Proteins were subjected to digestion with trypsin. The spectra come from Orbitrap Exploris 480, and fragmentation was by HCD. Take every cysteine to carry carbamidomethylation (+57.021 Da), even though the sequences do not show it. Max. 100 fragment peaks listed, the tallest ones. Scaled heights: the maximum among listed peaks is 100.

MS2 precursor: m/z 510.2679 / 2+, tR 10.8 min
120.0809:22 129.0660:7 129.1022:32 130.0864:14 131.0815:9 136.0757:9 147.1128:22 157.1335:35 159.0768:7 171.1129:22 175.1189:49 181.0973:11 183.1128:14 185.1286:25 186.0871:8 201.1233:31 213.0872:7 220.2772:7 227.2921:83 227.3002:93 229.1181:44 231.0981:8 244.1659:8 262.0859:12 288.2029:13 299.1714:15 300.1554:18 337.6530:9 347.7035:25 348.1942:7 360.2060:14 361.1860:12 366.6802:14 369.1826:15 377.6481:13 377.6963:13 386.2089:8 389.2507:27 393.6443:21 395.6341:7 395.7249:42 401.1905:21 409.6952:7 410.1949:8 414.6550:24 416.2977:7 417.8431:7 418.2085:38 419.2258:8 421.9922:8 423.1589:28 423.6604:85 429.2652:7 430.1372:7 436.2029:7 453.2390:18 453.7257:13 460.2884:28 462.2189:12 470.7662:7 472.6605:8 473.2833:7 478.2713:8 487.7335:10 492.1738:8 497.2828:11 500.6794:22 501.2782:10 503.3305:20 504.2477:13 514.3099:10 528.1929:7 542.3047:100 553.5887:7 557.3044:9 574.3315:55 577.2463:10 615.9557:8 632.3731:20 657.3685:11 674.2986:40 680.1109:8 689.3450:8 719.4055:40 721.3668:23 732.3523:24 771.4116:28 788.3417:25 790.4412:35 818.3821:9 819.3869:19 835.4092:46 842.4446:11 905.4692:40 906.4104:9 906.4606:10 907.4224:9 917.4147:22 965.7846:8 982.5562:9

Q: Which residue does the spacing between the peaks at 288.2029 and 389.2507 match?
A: Delta = 101.0478; match: threonine (T) (residue mass 101.0477).

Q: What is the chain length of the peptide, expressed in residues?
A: Peptide length = 9 residues.

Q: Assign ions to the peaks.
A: y1 at 175.1189, y2 at 288.2029, y3 at 389.2507, y4 at 460.2884, y5 at 574.3315, y6 at 721.3668, y6^2+ at 361.1860, y7 at 835.4092, y7^2+ at 418.2085, y8^2+ at 453.7257, b2 at 185.1286, b3 at 299.1714, y5-NH3 at 557.3044, y6-CH4SO at 657.3685, y7-CH4SO at 771.4116, y7-NH3 at 818.3821, y7-CH4SO^2+ at 386.2089, y7-NH3^2+ at 409.6952, y8-CH4SO at 842.4446, a2 at 157.1335, precursor-CH4SO^2+ at 478.2713

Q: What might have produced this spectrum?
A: LANM[Oxidation]NATIR
Confidence in the match: 99%
Alternatives: none

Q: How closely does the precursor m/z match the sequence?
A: Computed m/z 510.2688, giving -1.7 ppm error.

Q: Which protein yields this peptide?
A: Ferroportin (SLC40A1, Q9NP59), residues 170 to 178.

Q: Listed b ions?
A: b2 and b3.

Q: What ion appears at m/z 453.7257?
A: The signal at m/z 453.7257 corresponds to y8^2+, namely the last 8 residues (ANMNATIR), charge 2+.